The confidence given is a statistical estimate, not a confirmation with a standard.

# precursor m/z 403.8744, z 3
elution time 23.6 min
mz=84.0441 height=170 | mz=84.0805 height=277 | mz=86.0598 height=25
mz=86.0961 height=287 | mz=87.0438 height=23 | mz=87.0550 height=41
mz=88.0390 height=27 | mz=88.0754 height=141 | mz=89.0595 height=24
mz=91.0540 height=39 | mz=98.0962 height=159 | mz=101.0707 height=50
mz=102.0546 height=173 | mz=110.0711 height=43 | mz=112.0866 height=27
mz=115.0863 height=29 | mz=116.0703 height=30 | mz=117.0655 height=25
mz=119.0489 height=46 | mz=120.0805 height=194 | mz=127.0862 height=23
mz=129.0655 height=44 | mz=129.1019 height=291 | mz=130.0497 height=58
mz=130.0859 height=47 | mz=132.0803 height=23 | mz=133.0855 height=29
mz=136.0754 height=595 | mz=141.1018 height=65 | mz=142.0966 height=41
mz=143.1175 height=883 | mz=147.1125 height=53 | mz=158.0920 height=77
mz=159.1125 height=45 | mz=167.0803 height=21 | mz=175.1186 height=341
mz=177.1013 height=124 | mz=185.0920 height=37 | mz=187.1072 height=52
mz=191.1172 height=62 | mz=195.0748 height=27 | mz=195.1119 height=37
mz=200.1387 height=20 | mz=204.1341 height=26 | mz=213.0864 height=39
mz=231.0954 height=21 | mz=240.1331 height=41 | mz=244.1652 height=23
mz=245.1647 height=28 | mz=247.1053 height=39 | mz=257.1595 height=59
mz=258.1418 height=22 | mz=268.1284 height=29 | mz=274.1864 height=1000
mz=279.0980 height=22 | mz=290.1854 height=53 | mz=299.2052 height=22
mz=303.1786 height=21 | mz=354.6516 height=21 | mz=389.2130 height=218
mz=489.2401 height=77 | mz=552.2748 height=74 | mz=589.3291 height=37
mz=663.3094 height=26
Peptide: [Carbamidomethyl]-LKETEYDVR, 55%
Measured neutral mass: 1208.601 Da
Matched peaks:
mz=84.0441 height=170 ion=E-H2O immonium | mz=84.0805 height=277 ion=K-NH3 immonium | mz=86.0598 height=25 ion=?
mz=86.0961 height=287 ion=L/I immonium | mz=87.0438 height=23 ion=? | mz=87.0550 height=41 ion=?
mz=88.0390 height=27 ion=D immonium | mz=88.0754 height=141 ion=? | mz=89.0595 height=24 ion=?
mz=91.0540 height=39 ion=? | mz=98.0962 height=159 ion=? | mz=101.0707 height=50 ion=?
mz=102.0546 height=173 ion=E immonium | mz=110.0711 height=43 ion=? | mz=112.0866 height=27 ion=R-NH3 immonium
mz=115.0863 height=29 ion=? | mz=116.0703 height=30 ion=? | mz=117.0655 height=25 ion=?
mz=119.0489 height=46 ion=? | mz=120.0805 height=194 ion=? | mz=127.0862 height=23 ion=?
mz=129.0655 height=44 ion=? | mz=129.1019 height=291 ion=? | mz=130.0497 height=58 ion=?
mz=130.0859 height=47 ion=? | mz=132.0803 height=23 ion=? | mz=133.0855 height=29 ion=?
mz=136.0754 height=595 ion=Y immonium | mz=141.1018 height=65 ion=b2-H2O++ | mz=142.0966 height=41 ion=?
mz=143.1175 height=883 ion=a1+ | mz=147.1125 height=53 ion=? | mz=158.0920 height=77 ion=y1-NH3+
mz=159.1125 height=45 ion=? | mz=167.0803 height=21 ion=? | mz=175.1186 height=341 ion=y1+
mz=177.1013 height=124 ion=? | mz=185.0920 height=37 ion=? | mz=187.1072 height=52 ion=?
mz=191.1172 height=62 ion=? | mz=195.0748 height=27 ion=? | mz=195.1119 height=37 ion=y3++
mz=200.1387 height=20 ion=? | mz=204.1341 height=26 ion=? | mz=213.0864 height=39 ion=int ET-H2O
mz=231.0954 height=21 ion=int ET | mz=240.1331 height=41 ion=int KE-H2O | mz=244.1652 height=23 ion=?
mz=245.1647 height=28 ion=? | mz=247.1053 height=39 ion=? | mz=257.1595 height=59 ion=y2-NH3+
mz=258.1418 height=22 ion=int KE | mz=268.1284 height=29 ion=y4-NH3++ | mz=274.1864 height=1000 ion=y2+
mz=279.0980 height=22 ion=int YD | mz=290.1854 height=53 ion=? | mz=299.2052 height=22 ion=b2+
mz=303.1786 height=21 ion=? | mz=354.6516 height=21 ion=? | mz=389.2130 height=218 ion=y3+
mz=489.2401 height=77 ion=? | mz=552.2748 height=74 ion=y4+ | mz=589.3291 height=37 ion=?
mz=663.3094 height=26 ion=y5-H2O+

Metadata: Recorded for this sample: genotype: wild type. For digestion, trypsin was used. The data were collected using HCD fragmentation.